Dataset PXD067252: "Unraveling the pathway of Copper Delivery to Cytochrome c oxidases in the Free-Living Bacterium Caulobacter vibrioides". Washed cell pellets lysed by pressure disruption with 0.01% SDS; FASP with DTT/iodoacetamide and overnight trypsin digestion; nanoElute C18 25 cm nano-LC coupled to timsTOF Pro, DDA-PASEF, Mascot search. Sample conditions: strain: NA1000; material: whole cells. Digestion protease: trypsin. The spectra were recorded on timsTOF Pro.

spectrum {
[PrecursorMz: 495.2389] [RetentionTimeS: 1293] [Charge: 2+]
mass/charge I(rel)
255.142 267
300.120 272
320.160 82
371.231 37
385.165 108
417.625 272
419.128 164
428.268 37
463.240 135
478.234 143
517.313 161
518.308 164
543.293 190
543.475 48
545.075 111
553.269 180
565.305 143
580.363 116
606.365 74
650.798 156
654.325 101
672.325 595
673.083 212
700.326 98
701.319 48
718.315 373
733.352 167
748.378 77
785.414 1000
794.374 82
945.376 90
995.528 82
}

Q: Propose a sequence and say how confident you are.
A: GM[Oxidation]LEDVGPR, 99%

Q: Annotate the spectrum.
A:
mz,ion
255.142,y2-17
428.268,y4
543.293,y5
654.325,y6-18
672.325,y6
718.315,b7
785.414,y7

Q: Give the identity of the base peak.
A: m/z: 785.414 | Ion: y7 | Description: the last 7 residues (LEDVGPR), charge 1+

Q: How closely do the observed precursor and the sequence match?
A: A theoretical m/z of 495.2397 puts the error at -1.5 ppm.

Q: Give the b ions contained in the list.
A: b7.